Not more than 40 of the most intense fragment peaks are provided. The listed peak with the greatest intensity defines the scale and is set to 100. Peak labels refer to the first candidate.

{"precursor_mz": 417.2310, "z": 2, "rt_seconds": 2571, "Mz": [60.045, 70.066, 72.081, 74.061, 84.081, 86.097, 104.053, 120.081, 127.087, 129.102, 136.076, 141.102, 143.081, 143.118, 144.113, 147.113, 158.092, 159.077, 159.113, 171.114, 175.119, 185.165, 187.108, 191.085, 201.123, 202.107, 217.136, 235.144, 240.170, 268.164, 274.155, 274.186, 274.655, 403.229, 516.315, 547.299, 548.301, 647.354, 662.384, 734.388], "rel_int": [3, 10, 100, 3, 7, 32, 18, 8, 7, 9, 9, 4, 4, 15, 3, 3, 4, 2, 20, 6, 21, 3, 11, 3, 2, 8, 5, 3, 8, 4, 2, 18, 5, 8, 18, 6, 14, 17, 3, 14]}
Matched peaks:
175.119,y1 +R
274.186,y2 +V
403.229,y3 +E
516.315,y4 +L
647.354,y5 +M
734.388,y6 +S
187.108,b2 +VS
158.092,y1-NH3
159.113,a2
60.045,imm(S)
72.081,imm(V)
86.097,imm(L/I)
104.053,imm(M)
Possible sequences:
- VSMLEVR - secure, 99%
Explained intensity: 64%; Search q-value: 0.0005; Organism: Dreissena polymorpha; Order taken from the database: none

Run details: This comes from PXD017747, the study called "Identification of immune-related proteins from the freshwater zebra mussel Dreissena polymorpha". The sample is from Dreissena polymorpha. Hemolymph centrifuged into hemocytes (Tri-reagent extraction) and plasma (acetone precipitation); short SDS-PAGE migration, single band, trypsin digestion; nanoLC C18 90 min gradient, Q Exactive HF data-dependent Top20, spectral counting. Digestion protease: trypsin. Instrument for these spectra: Q Exactive HF.